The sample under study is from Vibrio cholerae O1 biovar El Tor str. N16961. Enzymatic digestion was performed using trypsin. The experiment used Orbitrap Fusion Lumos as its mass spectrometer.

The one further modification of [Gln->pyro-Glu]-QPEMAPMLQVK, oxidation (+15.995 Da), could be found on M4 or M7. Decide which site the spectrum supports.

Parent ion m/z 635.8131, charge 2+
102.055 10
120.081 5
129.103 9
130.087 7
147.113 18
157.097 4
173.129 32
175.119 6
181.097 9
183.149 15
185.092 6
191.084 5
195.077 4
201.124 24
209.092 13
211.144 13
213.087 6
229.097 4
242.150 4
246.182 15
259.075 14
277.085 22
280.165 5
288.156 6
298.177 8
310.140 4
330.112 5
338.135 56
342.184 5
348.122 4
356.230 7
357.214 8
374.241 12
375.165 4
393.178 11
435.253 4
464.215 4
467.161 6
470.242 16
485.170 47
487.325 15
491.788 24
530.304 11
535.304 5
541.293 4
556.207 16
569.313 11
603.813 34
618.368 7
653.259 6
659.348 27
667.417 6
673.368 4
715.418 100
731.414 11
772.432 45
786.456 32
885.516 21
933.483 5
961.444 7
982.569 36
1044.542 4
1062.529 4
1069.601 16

When tested against b4 at 485.170, y6 at 715.418 and y7 at 786.456, the placement at M4 holds and the placement at M7 does not. The site turns out to be M4: [Gln->pyro-Glu]-QPEM[Oxidation]APMLQVK.

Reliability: very strong
Annotated peaks: 102.055 imm(E) | 129.103 y1-H2O | 130.087 y1-NH3 | 147.113 y1 | 181.097 a2 | 191.084 b2-H2O | 209.092 b2 | 242.150 internal LQ | 246.182 y2 | 259.075 internal EM[Oxidation]-H2O | 277.085 internal EM[Oxidation] | 310.140 a3 | 330.112 internal EM[Oxidation]A-H2O | 338.135 b3 | 342.184 internal PML | 348.122 internal EM[Oxidation]A | 356.230 y3-H2O | 357.214 y3-NH3 | 374.241 y3 | 467.161 b4-H2O | 470.242 internal PMLQ | 485.170 b4 | 487.325 y4 | 556.207 b5 | 569.313 internal PMLQV | 603.813 parent-CH4SO++ | 618.368 y5 | 653.259 b6 | 715.418 y6 | 786.456 y7 | 933.483 y8 | 961.444 b9-CH4SO | 1062.529 y9